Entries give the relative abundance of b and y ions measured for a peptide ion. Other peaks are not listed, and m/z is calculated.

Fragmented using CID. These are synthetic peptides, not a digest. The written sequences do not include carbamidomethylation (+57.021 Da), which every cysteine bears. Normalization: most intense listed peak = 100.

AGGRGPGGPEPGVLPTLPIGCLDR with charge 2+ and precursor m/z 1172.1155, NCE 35
342.188=2 "b4"
399.210=2 "b5"
553.284=3 "b7"
563.261=2 "y4"
601.817=1 "b14++"
610.306=4 "b8"
620.282=4 "y5"
650.344=1 "b15++"
705.892=1 "y13++"
707.358=4 "b9"
733.366=2 "y6"
754.419=1 "y14++"
757.410=1 "b17++"
818.940=8 "y15++"
830.419=24 "y7"
836.401=79 "b10"
933.454=1 "b11"
943.503=7 "y8"
973.014=4 "y19++"
990.475=5 "b12"
1001.525=4 "y20++"
1027.546=2 "b22++"
1044.551=4 "y9"
1079.576=7 "y21++"
1089.544=14 "b13"
1108.086=15 "y22++"
1136.597=4 "y23++"
1141.603=50 "y10"
1202.628=19 "b14"
1254.688=16 "y11"
1299.680=1 "b15"
1353.756=3 "y12"
1400.728=5 "b16"
1410.777=3 "y13"
1507.830=100 "y14"
1513.812=19 "b17"
1723.949=5 "b19"
1733.925=6 "y16"
1780.970=2 "b20"
1790.947=4 "y17"
1847.968=2 "y18"
1945.021=5 "y19"

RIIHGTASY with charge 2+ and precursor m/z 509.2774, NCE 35
182.081=10 "y1"
260.671=7 "b4++"
269.113=22 "y2"
270.192=6 "b2"
289.182=5 "b5++"
318.143=6 "y6++"
340.150=40 "y3"
375.224=55 "b7++"
383.277=33 "b3"
418.741=100 "b8++"
431.227=1 "y8++"
441.198=5 "y4"
498.219=23 "y5"
520.335=53 "b4"
577.357=16 "b5"
635.278=27 "y6"
678.405=19 "b6"
748.362=1 "y7"
749.442=29 "b7"
836.474=4 "b8"

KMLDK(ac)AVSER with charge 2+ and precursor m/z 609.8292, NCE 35
175.119=2 "y1"
260.143=4 "b2"
304.162=3 "y2"
373.227=4 "b3"
391.194=22 "y3"
480.261=2 "y8++"
488.254=57 "b4"
490.262=13 "y4"
545.782=5 "y9++"
561.299=21 "y5"
658.359=8 "b5"
729.396=6 "b6"
731.405=100 "y6"
828.465=18 "b7"
846.432=32 "y7"
915.497=2 "b8"
959.516=65 "y8"
1044.539=12 "b9"
1090.556=59 "y9"

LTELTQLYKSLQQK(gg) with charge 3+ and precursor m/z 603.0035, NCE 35
215.139=5 "b2"
261.156=4 "y1"
344.182=2 "b3"
389.214=1 "y2"
423.246=2 "y6++"
457.266=3 "b4"
504.777=2 "y7++"
517.273=3 "y3"
545.811=2 "b9++"
558.313=1 "b5"
561.319=2 "y8++"
589.327=2 "b10++"
625.349=3 "y9++"
645.869=1 "b11++"
675.872=9 "y10++"
709.898=3 "b12++"
717.389=4 "y5"
732.414=10 "y11++"
773.927=3 "b13++"
796.936=100 "y12++"
799.456=1 "b7"
845.484=1 "y6"
847.460=15 "y13++"
962.519=1 "b8"
1008.547=1 "y7"